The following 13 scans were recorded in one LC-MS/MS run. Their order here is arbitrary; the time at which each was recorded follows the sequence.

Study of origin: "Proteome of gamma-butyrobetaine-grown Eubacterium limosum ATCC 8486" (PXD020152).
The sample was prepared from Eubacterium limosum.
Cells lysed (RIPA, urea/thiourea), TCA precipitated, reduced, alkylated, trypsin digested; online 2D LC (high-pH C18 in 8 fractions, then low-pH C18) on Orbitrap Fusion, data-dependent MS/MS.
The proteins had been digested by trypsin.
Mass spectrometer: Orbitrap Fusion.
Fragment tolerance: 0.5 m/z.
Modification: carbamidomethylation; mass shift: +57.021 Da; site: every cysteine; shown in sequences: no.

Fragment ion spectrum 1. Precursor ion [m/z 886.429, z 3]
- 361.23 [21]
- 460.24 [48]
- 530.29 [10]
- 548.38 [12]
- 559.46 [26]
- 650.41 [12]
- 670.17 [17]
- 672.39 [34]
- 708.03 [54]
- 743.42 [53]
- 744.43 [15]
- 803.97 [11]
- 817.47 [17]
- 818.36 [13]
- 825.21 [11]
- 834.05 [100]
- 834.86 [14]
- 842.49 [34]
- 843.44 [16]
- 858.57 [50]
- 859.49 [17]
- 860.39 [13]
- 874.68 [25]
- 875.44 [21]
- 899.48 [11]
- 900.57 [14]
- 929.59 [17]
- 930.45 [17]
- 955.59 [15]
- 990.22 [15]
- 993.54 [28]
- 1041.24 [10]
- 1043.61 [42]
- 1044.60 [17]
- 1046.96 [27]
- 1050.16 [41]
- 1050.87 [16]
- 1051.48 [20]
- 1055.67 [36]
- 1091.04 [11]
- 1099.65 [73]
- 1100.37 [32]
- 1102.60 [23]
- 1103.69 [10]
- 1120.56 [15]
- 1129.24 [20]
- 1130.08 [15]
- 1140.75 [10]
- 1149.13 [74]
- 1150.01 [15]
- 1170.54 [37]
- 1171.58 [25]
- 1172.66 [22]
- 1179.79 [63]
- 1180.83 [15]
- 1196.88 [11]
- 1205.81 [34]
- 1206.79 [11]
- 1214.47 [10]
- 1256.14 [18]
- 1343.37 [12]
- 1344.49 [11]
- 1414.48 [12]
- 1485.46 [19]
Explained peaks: b21(2+) (1149.13) | b20(2+) (1099.65) | y21(2+) (1179.79) | b12(2+) (708.03) | y7 or b13(2+) (743.42) | y8 (858.57) | y4 (460.24) | y10 (1043.61) | b19(2+) (1050.16) | y19(2+) (1055.67) | y6 (672.39) | b22(2+) (1205.81) | b18(2+) (993.54) | y5 (559.46) | y3 (361.23) | y20(2+) (1129.24) | b9 (1051.48) | b13 (1485.46) | b23(2+) (1256.14) | y8 M+1 (859.49) | y10 M+1 (1044.60) | y9 (929.59) | b16(2+) (900.57) | b11 (1343.37) | b5 (548.38) | b12 (1414.48) | y15(2+) (803.97) | b11 M+1 (1344.49) | b5-H2O (530.29) | b10 (1214.47)
Putative peptide: DAITFCDDIYEAAENADALVVLTK
Est. probability: 99%
Retention time: 42.8 min

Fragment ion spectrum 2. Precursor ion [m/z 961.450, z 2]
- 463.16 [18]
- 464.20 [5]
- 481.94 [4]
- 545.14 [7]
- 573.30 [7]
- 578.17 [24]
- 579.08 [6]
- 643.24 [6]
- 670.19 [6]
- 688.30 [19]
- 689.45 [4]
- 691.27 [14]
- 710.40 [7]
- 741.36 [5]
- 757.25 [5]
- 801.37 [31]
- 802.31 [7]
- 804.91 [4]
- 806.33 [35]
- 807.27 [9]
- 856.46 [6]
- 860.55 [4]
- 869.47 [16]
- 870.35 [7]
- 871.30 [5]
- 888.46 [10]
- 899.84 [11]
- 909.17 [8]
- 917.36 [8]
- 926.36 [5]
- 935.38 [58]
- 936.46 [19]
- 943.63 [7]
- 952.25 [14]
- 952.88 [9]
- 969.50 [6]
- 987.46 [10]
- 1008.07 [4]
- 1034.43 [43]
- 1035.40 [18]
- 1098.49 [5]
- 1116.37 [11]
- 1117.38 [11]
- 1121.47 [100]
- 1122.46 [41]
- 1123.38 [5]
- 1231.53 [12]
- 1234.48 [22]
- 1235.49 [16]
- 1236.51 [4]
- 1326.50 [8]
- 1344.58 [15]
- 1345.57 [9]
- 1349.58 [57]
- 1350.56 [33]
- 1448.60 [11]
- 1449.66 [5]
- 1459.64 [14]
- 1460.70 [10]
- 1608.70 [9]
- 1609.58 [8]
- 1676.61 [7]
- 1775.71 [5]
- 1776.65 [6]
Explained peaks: y10 (1121.47) | y8 (935.38) | y12 (1349.58) | y9 (1034.43) | y10 M+1 (1122.46) | y7 (806.33) | y12 M+1 (1350.56) | b7 (801.37) | y5 (578.17) | y11 (1234.48) | b6 (688.30) | y8 M+1 (936.46) | y9 M+1 (1035.40) | y4 (463.16) | y15(2+) (869.47) | y11 M+1 (1235.49) | b12 (1344.58) | prec-H2O(2+) (952.25) | y6 (691.27) | b13 (1459.64) | b11 (1231.53) | y13 (1448.60) | b10 (1116.37) | b8 (888.46) | b13 M+1 (1460.70) | b9 (987.46) | y7 M+1 (807.27) | b12 M+1 (1345.57) | y14 (1608.70) | y14 M+1 (1609.58) | y8-H2O (917.36) | b12-H2O (1326.50) | b5 (573.30) | b7 M+1 (802.31) | b15 (1676.61) | a5 (545.14) | b6-H2O (670.19) | b16 M+1 (1776.65) | b9-H2O (969.50) | y5 M+1 (579.08) | b10-H2O (1098.49) | b16 (1775.71) | y13 M+1 (1449.66) | y4 M+1 (464.20) | y14(2+) (804.91) | b6 M+1 (689.45)
Putative peptide: IAECVDLSVEDIDGCVK
Est. probability: 99%
Retention time: 31.6 min

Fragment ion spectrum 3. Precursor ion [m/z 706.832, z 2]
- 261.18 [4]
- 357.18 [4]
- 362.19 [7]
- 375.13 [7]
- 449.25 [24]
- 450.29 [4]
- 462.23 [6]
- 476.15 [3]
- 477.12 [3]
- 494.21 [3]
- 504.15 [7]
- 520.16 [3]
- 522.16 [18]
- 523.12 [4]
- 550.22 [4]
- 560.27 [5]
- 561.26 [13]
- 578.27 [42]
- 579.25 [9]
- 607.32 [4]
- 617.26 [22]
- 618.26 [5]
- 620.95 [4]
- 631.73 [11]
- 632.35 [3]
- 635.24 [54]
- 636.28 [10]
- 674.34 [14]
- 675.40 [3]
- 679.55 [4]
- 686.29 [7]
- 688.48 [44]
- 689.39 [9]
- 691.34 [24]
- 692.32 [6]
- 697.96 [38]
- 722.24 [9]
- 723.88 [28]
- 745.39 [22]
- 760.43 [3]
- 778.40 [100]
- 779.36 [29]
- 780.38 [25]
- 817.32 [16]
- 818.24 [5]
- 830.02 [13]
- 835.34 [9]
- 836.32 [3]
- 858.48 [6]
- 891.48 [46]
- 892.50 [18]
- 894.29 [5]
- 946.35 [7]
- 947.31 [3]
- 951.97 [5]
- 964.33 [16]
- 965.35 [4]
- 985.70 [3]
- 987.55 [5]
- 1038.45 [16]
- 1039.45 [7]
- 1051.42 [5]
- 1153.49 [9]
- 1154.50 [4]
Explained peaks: y8 (778.40) | b6 (635.24) | y9 (891.48) | y6 (578.27) | prec-H2O(2+) (697.96) | y8 M+1 (779.36) | y5 (449.25) | y7 (691.34) | b6-H2O (617.26) | b5 (522.16) | y9 M+1 (892.50) | b8-H2O (817.32) | y10 (1038.45) | b9 (964.33) | y7-NH3 (674.34) | y6-NH3 (561.26) | b6 M+1 (636.28) | y11 (1153.49) | b8 (835.34) | b7 (722.24) | y6 M+1 (579.25) | y4 (362.19) | b5-H2O (504.15) | b4 (375.13) | b9-H2O (946.35) | y10 M+1 (1039.45) | y7 M+1 (692.32) | b8-H2O M+1 (818.24) | b10 (1051.42) | y6-H2O (560.27) | y11 M+1 (1154.50) | b9 M+1 (965.35) | y5 M+1 (450.29) | a6 (607.32) | b4-H2O (357.18) | y12(2+) (620.95) | b5 M+1 (523.12) | y3 (261.18) | a5 (494.21) | y7-NH3 M+1 (675.40) | y8-H2O (760.43) | b8 M+1 (836.32) | b9-H2O M+1 (947.31)
Putative peptide: DGSDFLSIESTGGK
Est. probability: 99%
Retention time: 29.9 min

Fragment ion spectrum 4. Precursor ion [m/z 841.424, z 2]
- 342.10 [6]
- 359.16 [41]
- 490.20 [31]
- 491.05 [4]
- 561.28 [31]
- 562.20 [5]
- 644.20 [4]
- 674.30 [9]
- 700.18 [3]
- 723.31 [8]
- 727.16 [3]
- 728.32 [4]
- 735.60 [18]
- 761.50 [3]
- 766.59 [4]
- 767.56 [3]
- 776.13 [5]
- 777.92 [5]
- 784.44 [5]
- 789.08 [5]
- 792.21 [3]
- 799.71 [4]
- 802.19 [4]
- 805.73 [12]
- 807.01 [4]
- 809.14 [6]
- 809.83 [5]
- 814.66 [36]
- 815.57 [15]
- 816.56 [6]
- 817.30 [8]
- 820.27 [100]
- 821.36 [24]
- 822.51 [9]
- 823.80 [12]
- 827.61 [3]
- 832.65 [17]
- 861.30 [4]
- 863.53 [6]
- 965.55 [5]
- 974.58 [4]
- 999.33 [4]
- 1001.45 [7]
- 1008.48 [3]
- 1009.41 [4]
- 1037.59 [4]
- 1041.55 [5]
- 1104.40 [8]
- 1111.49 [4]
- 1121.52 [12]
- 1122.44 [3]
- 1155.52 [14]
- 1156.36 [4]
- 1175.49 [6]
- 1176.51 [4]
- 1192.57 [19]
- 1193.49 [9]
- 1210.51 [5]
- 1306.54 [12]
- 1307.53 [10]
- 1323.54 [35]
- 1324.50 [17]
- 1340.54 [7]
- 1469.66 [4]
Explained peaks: y3 (359.16) | b12 (1323.54) | y5 (561.28) | y4 (490.20) | y7 (821.36) | b11 (1192.57) | y13(2+) (735.60) | prec-H2O(2+) (832.65) | b12 M+1 (1324.50) | y10 (1155.52) | b10 (1121.52) | b12-NH3 (1306.54) | b12-NH3 M+1 (1307.53) | b11 M+1 (1193.49) | y7 M+1 (822.51) | y6 (674.30) | b10-NH3 (1104.40) | y12 (1340.54) | b11-NH3 (1175.49) | y5 M+1 (562.20) | y9 (1041.55) | y4 M+1 (491.05) | y13 (1469.66) | b8 (861.30) | b11-NH3 M+1 (1176.51) | y10 M+1 (1156.36) | b10 M+1 (1122.44) | b9 (1008.48)
Putative peptide: VIEGQNGYFIAMPSR
Est. probability: 99%
Retention time: 30.9 min

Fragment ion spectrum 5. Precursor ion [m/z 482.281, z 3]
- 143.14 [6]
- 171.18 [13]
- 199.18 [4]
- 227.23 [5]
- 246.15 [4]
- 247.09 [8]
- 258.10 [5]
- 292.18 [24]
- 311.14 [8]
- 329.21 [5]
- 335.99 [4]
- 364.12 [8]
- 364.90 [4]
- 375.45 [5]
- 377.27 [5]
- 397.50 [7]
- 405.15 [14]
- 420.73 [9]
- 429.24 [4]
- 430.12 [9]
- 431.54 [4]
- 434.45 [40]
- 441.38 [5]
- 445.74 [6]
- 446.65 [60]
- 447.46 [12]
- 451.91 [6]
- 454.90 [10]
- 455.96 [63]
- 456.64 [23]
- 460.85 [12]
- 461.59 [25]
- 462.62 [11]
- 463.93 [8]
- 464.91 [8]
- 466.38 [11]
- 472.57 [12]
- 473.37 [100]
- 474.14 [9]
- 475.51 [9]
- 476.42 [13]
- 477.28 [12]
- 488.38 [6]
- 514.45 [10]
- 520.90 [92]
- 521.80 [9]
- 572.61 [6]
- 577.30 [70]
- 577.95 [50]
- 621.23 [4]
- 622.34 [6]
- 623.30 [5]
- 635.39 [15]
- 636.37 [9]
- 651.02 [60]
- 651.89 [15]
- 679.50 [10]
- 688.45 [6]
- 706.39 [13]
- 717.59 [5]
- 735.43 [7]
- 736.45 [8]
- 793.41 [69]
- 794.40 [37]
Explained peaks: y10(2+) (520.90) | y11(2+) (577.30) | y12(2+) (651.02) | y12(3+) (434.45) | b3 (292.18) | b4 (405.15) | prec-H2O(3+) (476.42) | b9(2+) (466.38) | y13(2+) (679.50) | y5 (514.45) | y8(2+) (420.73) | y7(2+) (364.12)
Putative peptide: SGFISIIGRPNVGK
Est. probability: 99%
Retention time: 28.9 min

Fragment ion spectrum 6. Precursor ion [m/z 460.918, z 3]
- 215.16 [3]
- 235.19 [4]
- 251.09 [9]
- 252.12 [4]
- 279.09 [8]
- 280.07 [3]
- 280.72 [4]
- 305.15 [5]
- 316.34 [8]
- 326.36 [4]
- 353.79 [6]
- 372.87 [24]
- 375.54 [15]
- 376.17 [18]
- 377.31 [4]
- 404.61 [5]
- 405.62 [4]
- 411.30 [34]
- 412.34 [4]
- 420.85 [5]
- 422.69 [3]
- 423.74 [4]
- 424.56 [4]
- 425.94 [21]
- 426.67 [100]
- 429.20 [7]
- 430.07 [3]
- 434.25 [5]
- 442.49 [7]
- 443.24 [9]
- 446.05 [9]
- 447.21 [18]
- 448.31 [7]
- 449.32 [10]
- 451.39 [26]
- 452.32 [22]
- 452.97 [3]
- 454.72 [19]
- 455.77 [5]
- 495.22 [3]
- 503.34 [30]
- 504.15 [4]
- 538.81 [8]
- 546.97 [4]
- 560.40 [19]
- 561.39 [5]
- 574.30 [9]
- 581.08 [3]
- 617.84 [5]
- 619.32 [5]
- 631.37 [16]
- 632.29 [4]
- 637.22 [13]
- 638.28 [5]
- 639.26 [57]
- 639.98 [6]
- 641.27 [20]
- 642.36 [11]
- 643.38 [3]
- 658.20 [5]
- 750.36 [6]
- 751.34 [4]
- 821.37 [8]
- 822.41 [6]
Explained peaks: b8(2+) (411.30) | b10(2+) (503.34) | y8(2+) (372.87) | y6 (560.40) | y4 (376.17) | y5 (447.21) | y7 (631.37) | b7(2+) (375.54) | b6 (637.22) | b12(2+) (574.30) | b11(2+) (538.81) | b8 (821.37) | y7(2+) (316.34) | y5-H2O (429.20) | y5 M+1 (448.31) | b7 (750.36) | y3 (305.15) | y6 M+1 (561.39) | b6 M+1 (638.28) | y7 M+1 (632.29) | b7 M+1 (751.34) | y4 M+1 (377.31)
Putative peptide: YGETSVLAIAAASK
Est. probability: 99%
Retention time: 30.1 min

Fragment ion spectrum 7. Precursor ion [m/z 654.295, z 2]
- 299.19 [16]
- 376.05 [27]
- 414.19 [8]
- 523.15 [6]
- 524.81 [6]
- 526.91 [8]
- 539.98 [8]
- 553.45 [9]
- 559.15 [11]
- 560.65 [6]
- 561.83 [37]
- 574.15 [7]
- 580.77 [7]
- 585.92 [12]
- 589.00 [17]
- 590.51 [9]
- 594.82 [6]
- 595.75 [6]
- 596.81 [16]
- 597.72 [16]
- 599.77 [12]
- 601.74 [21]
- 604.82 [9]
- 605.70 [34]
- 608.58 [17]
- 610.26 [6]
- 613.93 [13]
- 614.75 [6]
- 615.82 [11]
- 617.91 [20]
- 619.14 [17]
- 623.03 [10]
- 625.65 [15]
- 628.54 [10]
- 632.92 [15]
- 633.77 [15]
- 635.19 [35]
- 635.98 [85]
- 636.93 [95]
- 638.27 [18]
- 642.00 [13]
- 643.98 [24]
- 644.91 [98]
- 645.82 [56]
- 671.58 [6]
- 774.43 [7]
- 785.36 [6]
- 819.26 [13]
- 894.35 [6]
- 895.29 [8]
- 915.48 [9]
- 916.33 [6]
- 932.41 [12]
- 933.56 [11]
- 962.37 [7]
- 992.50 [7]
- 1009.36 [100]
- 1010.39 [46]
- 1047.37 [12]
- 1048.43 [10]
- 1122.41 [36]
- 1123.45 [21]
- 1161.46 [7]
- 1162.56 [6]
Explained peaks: y8 (1009.36) | prec-H2O(2+) (644.91) | y8 M+1 (1010.39) | y9(2+) (561.83) | y9 (1122.41) | y3 (376.05) | y9 M+1 (1123.45) | b3 (299.19) | b7 (819.26) | b8 (932.41) | b9 (1047.37) | b9 M+1 (1048.43) | b4 (414.19) | y8-NH3 (992.50) | b10 (1161.46) | y7 (894.35) | b10 M+1 (1162.56)
Putative peptide: NAIDEM[+15.9949]ELDNK
Est. probability: 99%
Retention time: 23.3 min

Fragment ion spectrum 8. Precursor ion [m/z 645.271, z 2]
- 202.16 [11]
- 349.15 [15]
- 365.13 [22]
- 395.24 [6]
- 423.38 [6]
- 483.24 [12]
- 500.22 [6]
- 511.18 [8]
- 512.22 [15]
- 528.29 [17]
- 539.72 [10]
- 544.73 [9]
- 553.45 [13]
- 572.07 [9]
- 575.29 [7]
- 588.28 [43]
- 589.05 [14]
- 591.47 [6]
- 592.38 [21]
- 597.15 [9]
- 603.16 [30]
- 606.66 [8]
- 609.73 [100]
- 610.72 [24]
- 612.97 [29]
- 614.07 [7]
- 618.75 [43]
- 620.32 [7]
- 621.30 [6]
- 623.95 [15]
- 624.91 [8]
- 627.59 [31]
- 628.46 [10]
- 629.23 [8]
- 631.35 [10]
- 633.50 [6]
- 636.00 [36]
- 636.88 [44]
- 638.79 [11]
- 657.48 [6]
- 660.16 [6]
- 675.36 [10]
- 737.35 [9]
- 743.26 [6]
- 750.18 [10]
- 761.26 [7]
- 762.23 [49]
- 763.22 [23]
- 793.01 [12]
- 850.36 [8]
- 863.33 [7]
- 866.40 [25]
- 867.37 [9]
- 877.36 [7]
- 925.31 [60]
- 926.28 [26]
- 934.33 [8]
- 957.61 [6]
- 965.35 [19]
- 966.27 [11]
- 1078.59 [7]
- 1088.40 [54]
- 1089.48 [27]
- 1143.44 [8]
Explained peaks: y7 (925.31) | y8 (1088.40) | y6 (762.23) | prec-H2O(2+) (636.00) | y8 M+1 (1089.48) | y7 M+1 (926.28) | y6 M+1 (763.22) | b3 (365.13) | b4 (528.29) | y4 (512.22) | y3 (349.15) | b2 (202.16) | y5 (675.36) | y8(2+) (544.73) | b5-H2O (597.15) | b9 (1143.44) | b4-NH3 (511.18) | b6-NH3 (761.26) | a4 (500.22)
Putative peptide: SNYYSYYSDK
Est. probability: 99%
Retention time: 25.3 min

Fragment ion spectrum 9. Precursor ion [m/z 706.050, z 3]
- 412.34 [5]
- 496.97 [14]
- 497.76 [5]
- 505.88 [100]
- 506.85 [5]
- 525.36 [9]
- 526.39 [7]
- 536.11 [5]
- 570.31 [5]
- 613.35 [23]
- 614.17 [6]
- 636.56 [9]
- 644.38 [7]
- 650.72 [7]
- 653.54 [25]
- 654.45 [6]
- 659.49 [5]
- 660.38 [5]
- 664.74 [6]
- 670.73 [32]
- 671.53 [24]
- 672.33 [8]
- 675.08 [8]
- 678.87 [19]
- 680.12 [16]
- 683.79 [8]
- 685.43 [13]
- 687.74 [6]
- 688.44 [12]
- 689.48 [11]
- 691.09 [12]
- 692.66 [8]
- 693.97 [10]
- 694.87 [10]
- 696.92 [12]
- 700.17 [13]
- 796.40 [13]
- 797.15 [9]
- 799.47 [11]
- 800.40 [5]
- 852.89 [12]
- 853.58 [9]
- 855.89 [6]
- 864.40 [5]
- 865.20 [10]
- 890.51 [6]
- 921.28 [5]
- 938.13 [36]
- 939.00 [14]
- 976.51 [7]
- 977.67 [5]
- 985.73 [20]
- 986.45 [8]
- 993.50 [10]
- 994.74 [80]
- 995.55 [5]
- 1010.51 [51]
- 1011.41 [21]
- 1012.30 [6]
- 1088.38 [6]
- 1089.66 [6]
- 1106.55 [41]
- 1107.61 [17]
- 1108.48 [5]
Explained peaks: y9(2+) (505.88) | y18(2+) (994.74) | y9 (1010.51) | b10 (1106.55) | y17(2+) (938.13) | y5 (613.35) | y9 M+1 (1011.41) | b18(2+) or y18-H2O(2+) (985.73) | b10 M+1 (1107.61) | y14(2+) or b15(2+) (796.40) | prec-H2O(3+) (700.17) | y15(2+) (852.89) | b6 (688.44) | y7 (799.47) | b13-H2O(2+) (693.97) | y9-NH3 (993.50) | b5 (525.36) | b18-H2O(2+) (976.51) | b8 (890.51) | y5 M+1 (614.17) | y7 M+1 (800.40) | y10(2+) (570.31) | b12(2+) (659.49) | b16(2+) (864.40) | b4 (412.34)
Putative peptide: KIGILYTTSEPNSVSHLEK
Est. probability: 99%
Retention time: 26.4 min

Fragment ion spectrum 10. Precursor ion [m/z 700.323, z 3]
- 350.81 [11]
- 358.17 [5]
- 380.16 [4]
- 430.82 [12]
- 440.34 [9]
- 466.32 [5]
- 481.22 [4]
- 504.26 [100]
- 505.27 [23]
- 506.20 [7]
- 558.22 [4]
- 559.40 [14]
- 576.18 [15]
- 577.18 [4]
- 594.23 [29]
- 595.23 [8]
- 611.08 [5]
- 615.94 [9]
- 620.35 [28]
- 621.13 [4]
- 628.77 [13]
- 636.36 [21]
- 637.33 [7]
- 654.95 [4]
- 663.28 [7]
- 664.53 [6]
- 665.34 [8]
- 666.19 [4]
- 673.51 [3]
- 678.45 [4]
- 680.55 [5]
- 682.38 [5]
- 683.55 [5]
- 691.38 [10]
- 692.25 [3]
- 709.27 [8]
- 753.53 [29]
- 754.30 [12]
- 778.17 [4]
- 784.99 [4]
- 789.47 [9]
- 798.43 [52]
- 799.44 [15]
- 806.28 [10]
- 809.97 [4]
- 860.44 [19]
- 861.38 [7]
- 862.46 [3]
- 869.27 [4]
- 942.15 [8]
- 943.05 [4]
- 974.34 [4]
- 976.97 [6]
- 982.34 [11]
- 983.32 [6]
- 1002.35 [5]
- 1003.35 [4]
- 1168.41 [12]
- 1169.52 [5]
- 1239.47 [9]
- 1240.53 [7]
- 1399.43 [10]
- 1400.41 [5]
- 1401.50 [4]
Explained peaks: y4 (504.26) | b14(2+) (798.43) | y13(2+) (753.53) | b5 (594.23) | b11(2+) (620.35) | y4 M+1 (505.27) | y7 (860.44) | y10(2+) (559.40) | b10 (1168.41) | y7(2+) (430.82) | y6(2+) (350.81) | b8 (982.34) | b12 (1399.43) | b12-H2O(2+) or b6-H2O (691.38) | y11(2+) (615.94) | b11 (1239.47) | b14-H2O(2+) (789.47) | b5 M+1 (595.23) | b6 (709.27) | y7 M+1 (861.38) | b11 M+1 (1240.53) | b17(2+) (976.97) | b8 M+1 (983.32) | b10 M+1 (1169.52) | b12 M+1 (1400.41) | y8(2+) (466.32) | y6-H2O (682.38) | b3 (380.16) | b7 (869.27) | y14(2+) (809.97) | b4 (481.22)
Putative peptide: SEYTLDCLGEACPVPLM[+15.9949]K
Est. probability: 99%
Retention time: 31.6 min

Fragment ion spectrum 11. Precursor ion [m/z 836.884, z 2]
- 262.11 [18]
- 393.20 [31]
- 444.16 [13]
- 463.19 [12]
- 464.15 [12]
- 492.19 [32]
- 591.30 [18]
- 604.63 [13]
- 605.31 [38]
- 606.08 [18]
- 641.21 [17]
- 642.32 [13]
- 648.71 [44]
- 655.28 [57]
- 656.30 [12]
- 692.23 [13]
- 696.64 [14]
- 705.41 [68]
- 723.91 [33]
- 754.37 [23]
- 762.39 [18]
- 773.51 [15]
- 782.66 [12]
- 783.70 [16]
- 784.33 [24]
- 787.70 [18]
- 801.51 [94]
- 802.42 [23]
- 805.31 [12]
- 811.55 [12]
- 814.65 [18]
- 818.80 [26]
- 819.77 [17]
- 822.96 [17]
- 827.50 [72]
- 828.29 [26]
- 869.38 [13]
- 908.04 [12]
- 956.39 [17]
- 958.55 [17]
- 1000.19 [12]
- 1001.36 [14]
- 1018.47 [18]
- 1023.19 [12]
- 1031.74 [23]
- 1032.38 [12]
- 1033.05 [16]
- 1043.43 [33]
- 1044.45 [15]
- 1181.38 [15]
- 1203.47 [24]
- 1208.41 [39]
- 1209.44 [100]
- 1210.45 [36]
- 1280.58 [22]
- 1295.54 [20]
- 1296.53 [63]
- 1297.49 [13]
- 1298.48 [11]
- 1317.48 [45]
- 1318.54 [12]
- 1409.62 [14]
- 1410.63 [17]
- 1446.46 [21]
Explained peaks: prec-H2O(2+) (827.50) | y5 (655.28) | y11 (1317.48) | y12(2+) (723.91) | y9 (1043.43) | y4 (492.19) | y3 (393.20) | y10 (1203.47) | y6 (754.37) | b11 (1280.58) | y12 (1446.46) | b9 (1018.47) | y2 (262.11) | y8 (956.39) | y9 M+1 (1044.45) | b10 (1181.38) | b9-NH3 (1001.36) | y7 (869.38) | y5 M+1 (656.30) | y11 M+1 (1318.54)
Putative peptide: ILENCSSDVYVMDK
Est. probability: 99%
Retention time: 27.7 min

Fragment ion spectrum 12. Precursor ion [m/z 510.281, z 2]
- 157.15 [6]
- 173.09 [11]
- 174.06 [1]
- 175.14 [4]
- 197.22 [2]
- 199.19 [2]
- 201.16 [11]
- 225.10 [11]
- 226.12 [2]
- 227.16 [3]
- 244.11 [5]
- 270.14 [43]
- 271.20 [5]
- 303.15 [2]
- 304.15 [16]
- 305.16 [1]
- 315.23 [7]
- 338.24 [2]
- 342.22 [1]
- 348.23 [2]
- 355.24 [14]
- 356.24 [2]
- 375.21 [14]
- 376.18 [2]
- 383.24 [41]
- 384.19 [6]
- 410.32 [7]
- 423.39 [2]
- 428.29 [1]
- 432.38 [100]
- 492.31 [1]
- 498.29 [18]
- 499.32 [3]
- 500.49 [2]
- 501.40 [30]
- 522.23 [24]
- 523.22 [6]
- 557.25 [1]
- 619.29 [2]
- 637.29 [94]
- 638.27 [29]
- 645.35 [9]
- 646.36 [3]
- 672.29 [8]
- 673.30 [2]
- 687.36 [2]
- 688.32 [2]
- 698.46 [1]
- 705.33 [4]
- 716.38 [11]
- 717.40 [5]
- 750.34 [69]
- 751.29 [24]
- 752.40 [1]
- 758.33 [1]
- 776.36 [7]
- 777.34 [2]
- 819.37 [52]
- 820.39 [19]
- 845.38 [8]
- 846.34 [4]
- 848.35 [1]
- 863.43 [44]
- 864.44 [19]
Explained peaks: y7(2+) (432.38) | y5 (637.29) | y6 (750.34) | y7 (863.43) | b3 (270.14) | b4 (383.24) | prec-H2O(2+) (501.40) | y5 M+1 (638.27) | y6 M+1 (751.29) | y4 (522.23) | y7 M+1 (864.44) | b5 (498.29) | y2 (304.15) | y3 (375.21) | a4 (355.24) | b7 (716.38) | b6 (645.35) | b8 (845.38) | b4 M+1 (384.19) | y4 M+1 (523.22) | b7 M+1 (717.40) | y1 (175.14) | b6 M+1 (646.36) | b5 M+1 (499.32) | y3 M+1 (376.18)
Putative peptide: GVLLDFAER
Est. probability: 99%
Retention time: 31.4 min

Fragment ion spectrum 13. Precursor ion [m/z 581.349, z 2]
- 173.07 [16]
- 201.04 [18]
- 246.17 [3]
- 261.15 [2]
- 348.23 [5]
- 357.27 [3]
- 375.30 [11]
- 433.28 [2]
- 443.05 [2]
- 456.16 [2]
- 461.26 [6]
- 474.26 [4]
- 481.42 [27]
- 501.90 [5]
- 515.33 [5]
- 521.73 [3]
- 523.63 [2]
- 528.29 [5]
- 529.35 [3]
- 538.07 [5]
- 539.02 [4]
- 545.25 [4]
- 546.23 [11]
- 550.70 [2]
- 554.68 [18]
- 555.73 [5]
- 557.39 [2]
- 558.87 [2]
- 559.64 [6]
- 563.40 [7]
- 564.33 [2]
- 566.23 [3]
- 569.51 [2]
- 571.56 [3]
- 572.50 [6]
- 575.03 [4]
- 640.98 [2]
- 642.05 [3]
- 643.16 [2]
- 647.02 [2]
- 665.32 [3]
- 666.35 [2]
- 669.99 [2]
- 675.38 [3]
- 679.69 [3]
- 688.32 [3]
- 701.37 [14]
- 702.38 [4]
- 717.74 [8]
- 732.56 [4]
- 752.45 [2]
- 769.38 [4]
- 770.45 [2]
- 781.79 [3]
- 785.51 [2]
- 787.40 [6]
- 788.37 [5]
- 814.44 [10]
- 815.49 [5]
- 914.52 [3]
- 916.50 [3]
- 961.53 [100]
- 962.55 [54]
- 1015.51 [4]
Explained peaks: y8 (961.53) | y8 M+1 (962.55) | y8(2+) (481.42) | b2 (201.04) | a2 (173.07) | y6 (701.37) | y3 (375.30) | y7 (814.44) | b4 (461.26) | b7 (787.40) | b3 (348.23) | y7 M+1 (815.49) | y6 M+1 (702.38) | y4 (474.26) | b7-H2O (769.38) | b9 (1015.51) | y2 (246.17) | b6 (688.32) | b8 (916.50) | a4 (433.28)
Putative peptide: TVFINIVEVK
Est. probability: 99%
Retention time: 32.1 min